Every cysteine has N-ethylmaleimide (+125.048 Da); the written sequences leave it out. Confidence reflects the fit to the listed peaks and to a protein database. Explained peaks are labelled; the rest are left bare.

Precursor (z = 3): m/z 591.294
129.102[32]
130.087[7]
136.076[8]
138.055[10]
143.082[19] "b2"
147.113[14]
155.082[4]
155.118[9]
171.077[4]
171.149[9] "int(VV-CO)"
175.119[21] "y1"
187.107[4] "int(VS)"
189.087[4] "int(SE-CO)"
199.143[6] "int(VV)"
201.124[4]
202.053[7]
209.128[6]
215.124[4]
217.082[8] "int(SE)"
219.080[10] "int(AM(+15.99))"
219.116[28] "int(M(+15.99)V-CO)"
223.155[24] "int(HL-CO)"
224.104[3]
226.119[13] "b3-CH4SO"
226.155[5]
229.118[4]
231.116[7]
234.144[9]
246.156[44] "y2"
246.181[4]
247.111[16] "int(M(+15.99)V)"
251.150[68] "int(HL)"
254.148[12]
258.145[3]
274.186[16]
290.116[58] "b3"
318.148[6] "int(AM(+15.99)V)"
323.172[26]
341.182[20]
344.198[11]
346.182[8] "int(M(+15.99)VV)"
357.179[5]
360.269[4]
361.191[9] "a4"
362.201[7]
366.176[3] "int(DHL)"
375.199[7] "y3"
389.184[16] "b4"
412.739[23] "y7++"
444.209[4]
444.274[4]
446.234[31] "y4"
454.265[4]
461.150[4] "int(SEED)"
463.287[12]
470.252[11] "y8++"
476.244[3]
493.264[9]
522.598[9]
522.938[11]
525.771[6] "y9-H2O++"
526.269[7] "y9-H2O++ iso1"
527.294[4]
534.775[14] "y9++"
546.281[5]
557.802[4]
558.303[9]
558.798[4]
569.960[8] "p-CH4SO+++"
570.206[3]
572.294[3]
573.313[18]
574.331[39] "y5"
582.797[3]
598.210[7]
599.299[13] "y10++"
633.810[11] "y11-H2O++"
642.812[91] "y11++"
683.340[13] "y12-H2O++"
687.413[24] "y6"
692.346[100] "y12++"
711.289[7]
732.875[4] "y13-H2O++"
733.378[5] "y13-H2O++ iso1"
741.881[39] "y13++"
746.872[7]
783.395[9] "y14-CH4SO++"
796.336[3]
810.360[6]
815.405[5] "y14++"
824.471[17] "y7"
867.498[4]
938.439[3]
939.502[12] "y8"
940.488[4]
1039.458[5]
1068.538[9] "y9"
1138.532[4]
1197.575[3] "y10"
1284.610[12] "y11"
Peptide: AAM(+15.99)VVSEEDHLKAEAR
Confidence in the match: 99%
Not ruled out: nothing close
Elemental formula: C73H122N22O27S
Calculated mass: 1770.8570 Da
Source protein: Ryanodine receptor 2 (Ryr2, B0LPN4)
Species: Rattus norvegicus
Stretches of unproven order: none

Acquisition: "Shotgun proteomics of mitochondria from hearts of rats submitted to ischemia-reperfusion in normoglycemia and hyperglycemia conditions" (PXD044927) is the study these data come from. Organism(s): Rattus norvegicus. Experimental condition: material: cardiac mitochondria; treatment: ex vivo ischemia-reperfusion; medium: hyperglycemic Krebs-Henseleit buffer. Enzymatic digestion was performed using trypsin. Spectra were acquired on Q Exactive HF.